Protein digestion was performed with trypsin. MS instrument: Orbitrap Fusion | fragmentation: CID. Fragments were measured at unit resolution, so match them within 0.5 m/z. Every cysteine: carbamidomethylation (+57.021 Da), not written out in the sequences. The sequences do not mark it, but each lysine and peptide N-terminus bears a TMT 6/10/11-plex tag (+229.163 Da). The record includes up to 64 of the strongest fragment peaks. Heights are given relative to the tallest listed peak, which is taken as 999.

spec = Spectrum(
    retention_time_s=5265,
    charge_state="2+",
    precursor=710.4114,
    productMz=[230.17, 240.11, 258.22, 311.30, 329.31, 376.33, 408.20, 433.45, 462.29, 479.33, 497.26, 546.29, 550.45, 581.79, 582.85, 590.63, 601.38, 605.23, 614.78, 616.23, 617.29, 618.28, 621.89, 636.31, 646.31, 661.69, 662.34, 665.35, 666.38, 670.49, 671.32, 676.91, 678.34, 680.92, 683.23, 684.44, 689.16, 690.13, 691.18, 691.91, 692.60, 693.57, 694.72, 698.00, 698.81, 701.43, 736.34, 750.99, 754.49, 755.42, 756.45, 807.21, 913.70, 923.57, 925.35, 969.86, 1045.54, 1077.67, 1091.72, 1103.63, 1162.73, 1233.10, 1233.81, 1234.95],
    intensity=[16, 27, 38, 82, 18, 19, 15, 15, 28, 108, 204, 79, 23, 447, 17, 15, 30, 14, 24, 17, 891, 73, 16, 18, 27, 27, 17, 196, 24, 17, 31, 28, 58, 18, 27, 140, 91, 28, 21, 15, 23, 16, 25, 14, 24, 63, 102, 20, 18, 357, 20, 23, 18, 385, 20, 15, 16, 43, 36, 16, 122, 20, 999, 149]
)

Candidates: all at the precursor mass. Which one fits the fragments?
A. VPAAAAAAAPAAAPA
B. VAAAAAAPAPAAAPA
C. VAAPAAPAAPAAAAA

The answer is VAAAAAAPAPAAAPA, option B.

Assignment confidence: near certain
Matched peaks:
y3-H2O 240.11
y3 258.22
y4-H2O 311.30
y6-H2O 479.33
y6 497.26
y8 665.35
b6 684.44
precursor-H2O^2 701.43
y9 736.34
b7 755.42
b7 M+1 756.45
b9 923.57
b12 1162.73
b13 1233.81
b13 M+1 1234.95